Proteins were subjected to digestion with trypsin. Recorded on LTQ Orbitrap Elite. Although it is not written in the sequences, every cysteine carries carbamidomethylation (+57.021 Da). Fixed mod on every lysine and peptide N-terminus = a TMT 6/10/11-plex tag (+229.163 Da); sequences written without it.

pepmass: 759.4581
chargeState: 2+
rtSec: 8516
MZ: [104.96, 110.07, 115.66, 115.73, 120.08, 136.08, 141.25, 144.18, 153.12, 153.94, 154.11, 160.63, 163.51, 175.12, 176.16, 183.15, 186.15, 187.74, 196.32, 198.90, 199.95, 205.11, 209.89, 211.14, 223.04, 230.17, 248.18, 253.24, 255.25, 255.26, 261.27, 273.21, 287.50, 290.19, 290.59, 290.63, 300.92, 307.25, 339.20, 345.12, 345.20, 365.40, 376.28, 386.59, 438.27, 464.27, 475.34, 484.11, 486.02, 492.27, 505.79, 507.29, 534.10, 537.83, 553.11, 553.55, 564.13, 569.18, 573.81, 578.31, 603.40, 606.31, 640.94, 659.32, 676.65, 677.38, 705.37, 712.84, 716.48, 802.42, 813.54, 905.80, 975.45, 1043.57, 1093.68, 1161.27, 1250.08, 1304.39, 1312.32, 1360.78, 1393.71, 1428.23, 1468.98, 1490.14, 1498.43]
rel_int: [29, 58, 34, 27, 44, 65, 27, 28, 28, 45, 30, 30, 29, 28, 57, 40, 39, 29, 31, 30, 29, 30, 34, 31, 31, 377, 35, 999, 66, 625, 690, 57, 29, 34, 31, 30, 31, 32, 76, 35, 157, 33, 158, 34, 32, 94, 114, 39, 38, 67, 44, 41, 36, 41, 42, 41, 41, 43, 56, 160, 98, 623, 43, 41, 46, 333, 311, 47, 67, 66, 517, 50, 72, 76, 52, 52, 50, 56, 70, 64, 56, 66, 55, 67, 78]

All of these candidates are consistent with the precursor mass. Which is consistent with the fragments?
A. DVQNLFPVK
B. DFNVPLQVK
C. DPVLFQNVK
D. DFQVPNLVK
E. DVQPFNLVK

Candidate B: DFNVPLQVK. Number of matched b and y ions: 5 for A, 10 for B, 4 for C, 5 for D and 5 for E.

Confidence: very high
Peak labels: 120.08 [imm F]; 230.17 [intact tag]; 339.20 [internal PLQ]; 345.20 [b1]; 376.28 [y1]; 438.27 [internal VPLQ]; 464.27 [a2]; 475.34 [y2]; 492.27 [b2]; 578.31 [a3]; 603.40 [y3]; 606.31 [b3]; 677.38 [a4]; 705.37 [b4]; 716.48 [y4]; 813.54 [y5]; 1043.57 [b7]